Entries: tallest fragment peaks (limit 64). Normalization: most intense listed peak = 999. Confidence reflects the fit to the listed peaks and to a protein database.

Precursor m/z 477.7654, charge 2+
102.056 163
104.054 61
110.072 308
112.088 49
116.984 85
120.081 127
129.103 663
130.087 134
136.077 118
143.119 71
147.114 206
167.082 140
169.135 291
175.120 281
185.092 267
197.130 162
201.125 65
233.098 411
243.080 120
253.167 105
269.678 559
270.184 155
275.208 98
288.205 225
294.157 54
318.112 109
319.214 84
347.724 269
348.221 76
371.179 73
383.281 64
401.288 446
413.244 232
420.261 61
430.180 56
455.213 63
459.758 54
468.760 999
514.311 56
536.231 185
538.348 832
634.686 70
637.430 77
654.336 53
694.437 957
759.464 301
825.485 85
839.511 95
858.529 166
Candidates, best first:
1. EMGVHILR - 0.99
Modifications: none
Chemical formula: C41H71N13O11S
Monoisotopic mass: 953.5117 Da
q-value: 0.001
Stretches of unproven order: none
Peak identities: [(175.120, "y1+"), (288.205, "y2+"), (401.288, "y3+"), (538.348, "y4+"), (269.678, "y4++"), (319.214, "y5++"), (694.437, "y6+"), (347.724, "y6++"), (825.485, "y7+"), (413.244, "y7++"), (318.112, "b3+"), (383.281, "y3-H2O+"), (243.080, "b2-H2O+"), (536.231, "b5-H2O+"), (102.056, "a1+"), (233.098, "a2+"), (468.760, "prec-H2O++"), (294.157, "internal-GVH"), (104.054, "imm. M"), (110.072, "imm. H"), (112.088, "imm. R-NH3")]

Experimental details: Sample from Desulfofundulus sp. TPOSR. The peptides result from digestion with trypsin. MS2 spectra: HCD, acquired on Orbitrap Exploris 480.